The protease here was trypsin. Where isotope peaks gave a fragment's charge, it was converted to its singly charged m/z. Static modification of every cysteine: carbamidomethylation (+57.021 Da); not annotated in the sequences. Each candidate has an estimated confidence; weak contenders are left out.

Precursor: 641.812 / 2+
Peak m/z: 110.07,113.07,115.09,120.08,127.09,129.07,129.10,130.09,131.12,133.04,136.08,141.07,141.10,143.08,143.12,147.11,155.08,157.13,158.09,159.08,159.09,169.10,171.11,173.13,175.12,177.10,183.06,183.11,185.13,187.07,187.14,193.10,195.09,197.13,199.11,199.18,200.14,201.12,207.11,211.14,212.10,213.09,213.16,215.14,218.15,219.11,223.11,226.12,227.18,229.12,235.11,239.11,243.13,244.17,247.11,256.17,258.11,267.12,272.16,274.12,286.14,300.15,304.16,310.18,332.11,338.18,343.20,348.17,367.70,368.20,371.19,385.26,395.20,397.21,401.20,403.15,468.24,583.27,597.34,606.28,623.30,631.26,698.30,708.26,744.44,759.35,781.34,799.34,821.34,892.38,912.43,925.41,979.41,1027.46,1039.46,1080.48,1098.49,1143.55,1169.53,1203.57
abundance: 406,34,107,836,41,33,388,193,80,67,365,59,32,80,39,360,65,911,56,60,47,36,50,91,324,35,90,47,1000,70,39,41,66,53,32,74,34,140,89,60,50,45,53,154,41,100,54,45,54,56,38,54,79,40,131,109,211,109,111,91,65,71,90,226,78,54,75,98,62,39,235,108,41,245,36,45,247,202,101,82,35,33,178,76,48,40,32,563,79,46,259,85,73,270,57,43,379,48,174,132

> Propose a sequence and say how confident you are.
LAADITDDASYK
Estimated confidence: 0.99

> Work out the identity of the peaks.
* 115.09 = int. AA-CO
* 129.10 = y1-H2O
* 130.09 = y1-NH3
* 136.08 = Imm-Y
* 141.07 = int. AS-H2O
* 143.08 = int. AA
* 147.11 = y1
* 157.13 = a2
* 159.08 = int. AS
* 185.13 = b2
* 187.07 = int. AD
* 187.14 = int. IT-CO
* 197.13 = int. IT-H2O
* 201.12 = int. DI-CO
* 215.14 = int. IT
* 229.12 = int. DI
* 256.17 = b3
* 258.11 = int. AAD
* 300.15 = int. ADI
* 310.18 = y2
* 332.11 = int. TDD
* 343.20 = a4
* 371.19 = b4
* 397.21 = y3
* 401.20 = int. ADIT
* 403.15 = int. TDDA
* 468.24 = y4
* 583.27 = y5
* 698.30 = y6
* 781.34 = y7-H2O
* 799.34 = y7
* 912.43 = y8
* 1027.46 = y9
* 1080.48 = y10-H2O
* 1098.49 = y10
* 1169.53 = y11

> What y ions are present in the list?
y1, y2, y3, y4, y5, y6, y7, y8, y9, y10 and y11.

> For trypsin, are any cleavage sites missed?
It has none.

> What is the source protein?
Huntingtin (LOC118270753, A0A9R0DVC5, Spodoptera frugiperda), residues 2597 to 2608.

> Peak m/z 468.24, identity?
The identity of the m/z 468.24 peak is y4: the last 4 residues (ASYK), charge 1+.